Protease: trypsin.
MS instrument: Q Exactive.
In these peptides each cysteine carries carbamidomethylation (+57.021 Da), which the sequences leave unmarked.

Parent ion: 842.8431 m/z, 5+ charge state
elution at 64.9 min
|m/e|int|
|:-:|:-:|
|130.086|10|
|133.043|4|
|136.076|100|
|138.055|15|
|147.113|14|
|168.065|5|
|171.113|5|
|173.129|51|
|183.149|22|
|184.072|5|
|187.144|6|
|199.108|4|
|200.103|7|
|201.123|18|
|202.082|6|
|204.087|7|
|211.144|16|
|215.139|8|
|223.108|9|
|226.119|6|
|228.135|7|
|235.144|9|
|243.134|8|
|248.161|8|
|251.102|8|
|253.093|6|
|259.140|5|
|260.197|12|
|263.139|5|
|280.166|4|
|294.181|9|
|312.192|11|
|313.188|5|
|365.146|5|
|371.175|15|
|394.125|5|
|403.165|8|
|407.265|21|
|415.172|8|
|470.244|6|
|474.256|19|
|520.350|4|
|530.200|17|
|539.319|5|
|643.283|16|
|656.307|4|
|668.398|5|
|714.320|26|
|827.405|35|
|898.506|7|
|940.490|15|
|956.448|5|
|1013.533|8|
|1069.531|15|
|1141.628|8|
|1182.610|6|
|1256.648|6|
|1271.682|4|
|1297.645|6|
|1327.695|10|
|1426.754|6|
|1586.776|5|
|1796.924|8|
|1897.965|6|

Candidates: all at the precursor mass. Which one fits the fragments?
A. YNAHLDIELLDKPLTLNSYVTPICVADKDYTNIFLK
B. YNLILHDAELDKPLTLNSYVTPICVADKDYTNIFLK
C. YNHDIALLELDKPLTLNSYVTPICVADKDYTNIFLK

The answer is YNHDIALLELDKPLTLNSYVTPICVADKDYTNIFLK, option C.

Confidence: secure, 99%
Peak assignments: 136.076: Imm-Y, 173.129: int VT-CO, 827.405: b7, 714.320: b6, 183.149: int PL-CO, 407.265: y3, 201.123: int VT, 530.200: b4, 211.144: int PL, 643.283: b5, 371.175: int PIC, 1069.531: b9, 940.490: b8, 147.113: y1, 260.197: y2, 312.192: int PLT, 130.086: y1-NH3, 1327.695: y11, 294.181: int PLT-H2O, 223.108: int SY-CO, 235.144: int YV-CO, 215.139: int LT, 251.102: int SY, 1796.924: y15, 1013.533: y8, 243.134: int LE, 1141.628: y9, 415.172: b3, 898.506: y7, 228.135: int LN, 253.093: int HD, 1426.754: y12, 1897.965: y16, 187.144: int LT-CO, 1297.645: b11, 470.244: int PICV, 202.082: int NS, 1182.610: b10, 1256.648: y10, 184.072: int NS-H2O, 539.319: int PLTLN, 171.113: int VA, 1586.776: y13, 365.146: int NSY, 263.139: int YV, 520.350: y4, 199.108: int TP, 656.307: int PICVAD, 133.043: Imm-C(cam)